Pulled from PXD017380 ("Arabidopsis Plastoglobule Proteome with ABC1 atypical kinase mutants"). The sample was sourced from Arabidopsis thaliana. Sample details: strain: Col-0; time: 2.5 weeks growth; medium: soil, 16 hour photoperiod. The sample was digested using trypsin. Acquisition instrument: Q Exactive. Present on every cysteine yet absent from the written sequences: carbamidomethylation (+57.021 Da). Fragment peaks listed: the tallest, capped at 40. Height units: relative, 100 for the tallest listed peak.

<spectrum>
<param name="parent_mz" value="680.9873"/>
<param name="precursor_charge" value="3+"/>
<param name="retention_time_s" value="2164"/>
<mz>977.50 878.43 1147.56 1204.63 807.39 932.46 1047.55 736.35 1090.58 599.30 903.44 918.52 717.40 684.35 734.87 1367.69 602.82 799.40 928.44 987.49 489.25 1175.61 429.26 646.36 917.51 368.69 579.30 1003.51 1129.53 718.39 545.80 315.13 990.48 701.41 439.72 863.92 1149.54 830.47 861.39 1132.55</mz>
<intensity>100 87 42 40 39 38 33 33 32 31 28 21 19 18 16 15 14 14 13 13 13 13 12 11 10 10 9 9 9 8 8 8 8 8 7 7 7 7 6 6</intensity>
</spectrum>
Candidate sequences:
* GQEEETYNIVAAHGYFGR - firm, 99%
Elemental formula: C90H129N25O30 | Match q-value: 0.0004 | From protein: Photosystem II protein D1 (psbA, P83755) | Residues: 240-257 | Species: Arabidopsis thaliana | Observed mass: 2039.940 Da | Specificity: one end was not made by the enzyme | Residues whose order the peaks leave open: G1-Q2, G14-R18
Assignments: 315.13 [b3], 368.69 [y6++], 439.72 [y8++], 489.25 [y9++], 545.80 [y10++], 599.30 [y5], 602.82 [y11++], 684.35 [y12++], 734.87 [y13++], 736.35 [y6], 799.40 [y14++], 807.39 [y7], 861.39 [y8-NH3], 863.92 [y15++], 878.43 [y8], 928.44 [y16++], 977.50 [y9], 1090.58 [y10], 1204.63 [y11], 1367.69 [y12]